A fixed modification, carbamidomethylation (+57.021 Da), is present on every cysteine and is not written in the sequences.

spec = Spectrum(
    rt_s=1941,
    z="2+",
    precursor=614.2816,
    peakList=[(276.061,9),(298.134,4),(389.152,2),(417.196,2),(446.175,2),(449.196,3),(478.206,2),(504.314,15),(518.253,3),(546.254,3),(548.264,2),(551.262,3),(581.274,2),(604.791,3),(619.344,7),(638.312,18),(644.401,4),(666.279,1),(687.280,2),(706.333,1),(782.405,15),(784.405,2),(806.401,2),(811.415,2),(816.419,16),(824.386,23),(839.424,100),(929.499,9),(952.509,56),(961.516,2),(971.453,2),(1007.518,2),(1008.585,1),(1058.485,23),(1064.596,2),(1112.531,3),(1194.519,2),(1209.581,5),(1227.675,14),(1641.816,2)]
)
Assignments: 504.314 = y4; 619.344 = y5 +D; 782.405 = y6 +Y; 839.424 = y7 +G; 952.509 = y8 +L; 1112.531 = y9 +C; 276.061 = b2 +DC; 389.152 = b3 +L; 446.175 = b4 +G; 548.264 = y9-17(2+)
Candidates, best first:
1. DCLGYDPIFK (99%)
Mods: only the fixed ones | Elemental formula: C56H82N12O17S | Calculated mass: 1226.5642 Da | Precursor error: -12.6 ppm | Share of listed intensity explained: 57% | Bonds covered: 6 of 9 | Protein: Zn(2)-C6 fungal-type domain-containing protein (PDIGIT_LOCUS1083, A0A9W4U478) | Protein positions: 168-177 | Taxon: Periconia digitata | Neutral mass: 1226.549 Da

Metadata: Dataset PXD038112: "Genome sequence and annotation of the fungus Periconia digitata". Organism(s): Periconia digitata. Conditions of this sample: strain: Y3 (CNCM I-4278); material: mycelium. Proteins were cut into peptides with trypsin. Note that the instrument was timsTOF Pro.